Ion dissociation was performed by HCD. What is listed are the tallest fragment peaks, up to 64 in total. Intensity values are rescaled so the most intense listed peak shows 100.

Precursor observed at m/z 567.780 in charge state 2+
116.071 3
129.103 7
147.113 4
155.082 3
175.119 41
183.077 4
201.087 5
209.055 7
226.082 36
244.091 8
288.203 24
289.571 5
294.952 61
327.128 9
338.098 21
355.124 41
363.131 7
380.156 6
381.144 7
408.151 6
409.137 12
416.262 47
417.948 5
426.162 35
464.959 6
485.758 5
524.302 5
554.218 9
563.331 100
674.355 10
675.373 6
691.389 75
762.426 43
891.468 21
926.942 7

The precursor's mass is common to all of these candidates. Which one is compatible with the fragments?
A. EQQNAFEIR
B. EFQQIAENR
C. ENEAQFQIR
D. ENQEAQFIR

Option C, ENEAQFQIR. b and y ions with a match: 2 for A, 1 for B, 8 for C and 5 for D.

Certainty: 99%
Fragment matches: 175.119 is y1; 183.077 is internal-EA-H2O; 201.087 is internal-EA; 226.082 is b2-H2O; 244.091 is b2; 288.203 is y2; 355.124 is b3-H2O; 416.262 is y3; 426.162 is b4-H2O; 554.218 is b5-H2O; 563.331 is y4; 674.355 is y5-NH3; 691.389 is y5; 762.426 is y6; 891.468 is y7